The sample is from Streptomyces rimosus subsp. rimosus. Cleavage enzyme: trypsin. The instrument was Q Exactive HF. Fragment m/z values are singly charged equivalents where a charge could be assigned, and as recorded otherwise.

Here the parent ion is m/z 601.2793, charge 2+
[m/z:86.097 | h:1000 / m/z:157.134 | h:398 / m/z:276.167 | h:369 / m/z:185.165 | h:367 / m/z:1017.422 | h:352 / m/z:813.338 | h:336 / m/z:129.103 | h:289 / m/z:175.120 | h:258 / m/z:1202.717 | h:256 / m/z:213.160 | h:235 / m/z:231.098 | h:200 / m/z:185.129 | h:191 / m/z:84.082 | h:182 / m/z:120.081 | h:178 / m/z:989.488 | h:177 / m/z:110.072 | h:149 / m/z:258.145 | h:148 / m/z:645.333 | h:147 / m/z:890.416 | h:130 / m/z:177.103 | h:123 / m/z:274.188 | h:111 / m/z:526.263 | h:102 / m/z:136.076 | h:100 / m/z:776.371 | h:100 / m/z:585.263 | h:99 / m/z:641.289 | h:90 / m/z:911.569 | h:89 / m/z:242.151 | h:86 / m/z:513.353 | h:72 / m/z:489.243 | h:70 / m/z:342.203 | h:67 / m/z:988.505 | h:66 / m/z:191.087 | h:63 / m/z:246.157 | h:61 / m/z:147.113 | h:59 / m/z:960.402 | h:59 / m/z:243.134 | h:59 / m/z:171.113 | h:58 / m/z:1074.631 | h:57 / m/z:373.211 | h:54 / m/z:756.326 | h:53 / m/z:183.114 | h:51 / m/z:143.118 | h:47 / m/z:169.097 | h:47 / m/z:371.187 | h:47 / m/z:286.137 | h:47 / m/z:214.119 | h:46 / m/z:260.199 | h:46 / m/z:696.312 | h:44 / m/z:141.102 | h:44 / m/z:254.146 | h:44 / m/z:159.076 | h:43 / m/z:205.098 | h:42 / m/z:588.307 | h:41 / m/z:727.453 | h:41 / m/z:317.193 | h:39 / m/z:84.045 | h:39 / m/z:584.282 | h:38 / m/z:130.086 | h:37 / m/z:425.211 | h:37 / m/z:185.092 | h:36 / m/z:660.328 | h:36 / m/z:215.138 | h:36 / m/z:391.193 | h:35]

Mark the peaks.
imm. L/I 86.10
imm. F 120.08
imm. Y 136.08
int(LG-CO) 143.12
a2 157.13
int(LG) 171.11
y1 175.12
int(GF-CO) 177.10
b2 185.13
int(GF) 205.10
b3 242.15
y3 425.21
y4 526.26
y5 641.29
y6 756.33
y7 813.34
y8 960.40
y9 1017.42

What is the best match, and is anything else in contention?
{"ALGFGDDTYSR": "firm, 99%"}